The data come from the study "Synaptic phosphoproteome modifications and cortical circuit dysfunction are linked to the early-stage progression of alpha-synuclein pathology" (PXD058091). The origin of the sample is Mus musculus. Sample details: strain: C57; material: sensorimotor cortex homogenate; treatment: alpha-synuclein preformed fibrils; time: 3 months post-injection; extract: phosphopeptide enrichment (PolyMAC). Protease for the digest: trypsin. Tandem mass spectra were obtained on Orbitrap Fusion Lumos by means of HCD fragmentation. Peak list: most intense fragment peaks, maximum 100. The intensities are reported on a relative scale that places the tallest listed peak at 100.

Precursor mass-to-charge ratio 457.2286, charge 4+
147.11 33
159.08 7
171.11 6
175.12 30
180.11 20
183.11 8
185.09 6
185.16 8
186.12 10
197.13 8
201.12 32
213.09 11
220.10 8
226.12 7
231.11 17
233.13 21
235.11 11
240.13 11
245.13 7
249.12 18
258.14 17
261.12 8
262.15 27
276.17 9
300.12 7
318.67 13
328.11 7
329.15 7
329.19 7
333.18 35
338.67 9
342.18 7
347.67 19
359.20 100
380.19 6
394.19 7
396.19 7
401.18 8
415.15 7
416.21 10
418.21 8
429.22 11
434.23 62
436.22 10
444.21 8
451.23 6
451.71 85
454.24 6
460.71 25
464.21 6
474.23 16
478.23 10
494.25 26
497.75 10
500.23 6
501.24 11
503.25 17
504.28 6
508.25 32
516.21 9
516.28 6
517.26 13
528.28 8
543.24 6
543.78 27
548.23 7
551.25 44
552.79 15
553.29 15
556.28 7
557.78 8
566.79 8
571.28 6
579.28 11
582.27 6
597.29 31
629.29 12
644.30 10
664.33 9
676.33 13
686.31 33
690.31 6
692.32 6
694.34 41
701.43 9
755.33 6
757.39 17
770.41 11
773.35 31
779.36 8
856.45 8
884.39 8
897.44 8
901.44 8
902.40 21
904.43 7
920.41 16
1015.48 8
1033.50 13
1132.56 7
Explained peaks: {"y1": 147.11, "y3": 333.18, "y4": 434.23, "y5": 597.29, "y6": 694.34, "y6++": 347.67, "y11+++": 436.22, "b5": 676.33, "b5++": 338.67, "b5+++": 226.12, "b7": 920.41, "b7++": 460.71, "b8": 1033.50, "b8++": 517.26, "b9": 1132.56, "b9++": 566.79, "y2-H2O": 258.14, "y4-H2O": 416.21, "y5-H2O": 579.28, "b6-H2O++": 394.19, "b7-H2O": 902.40, "b7-H2O++": 451.71, "b8-H2O": 1015.48, "b8-H2O++": 508.25, "b9-H2O++": 557.78, "a2": 249.12, "int(DRE)": 401.18, "int(DRED)": 516.21}
Candidates, best first:
  EFKDREDLVPYTGEK (0.99)
Modified residues: none
Calculated mass: 1824.8894 Da
Matched intensity: 38%
Source protein: Tropomodulin-1 (Tmod1, P49813)
Protein positions: 77-91